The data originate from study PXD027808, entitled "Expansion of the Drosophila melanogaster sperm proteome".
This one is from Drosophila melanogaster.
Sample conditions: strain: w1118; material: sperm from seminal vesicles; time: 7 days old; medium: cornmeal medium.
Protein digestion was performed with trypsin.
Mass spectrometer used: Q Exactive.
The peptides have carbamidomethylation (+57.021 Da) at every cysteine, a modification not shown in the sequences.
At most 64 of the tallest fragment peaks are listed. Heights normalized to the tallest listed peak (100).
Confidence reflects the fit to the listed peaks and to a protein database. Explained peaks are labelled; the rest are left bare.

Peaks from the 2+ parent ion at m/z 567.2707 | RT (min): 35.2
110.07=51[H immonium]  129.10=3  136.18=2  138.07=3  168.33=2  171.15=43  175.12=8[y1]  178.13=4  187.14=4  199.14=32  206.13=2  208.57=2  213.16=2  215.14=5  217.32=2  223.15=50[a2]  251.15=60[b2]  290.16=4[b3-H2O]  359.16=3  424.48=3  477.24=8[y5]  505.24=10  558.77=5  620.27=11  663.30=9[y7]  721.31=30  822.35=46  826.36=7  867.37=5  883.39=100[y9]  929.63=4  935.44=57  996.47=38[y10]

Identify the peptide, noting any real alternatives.
HLGYGESGGTR
Estimated probability: 0.99

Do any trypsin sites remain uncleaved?
No, none.

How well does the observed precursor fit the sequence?
theoretical_mz=567.2703; error=+0.6 ppm.

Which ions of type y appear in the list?
y1, y5, y7, y9 and y10.

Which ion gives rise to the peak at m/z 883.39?
Peak m/z 883.39 -> y9: the last 9 residues (GYGESGGTR), charge 1+.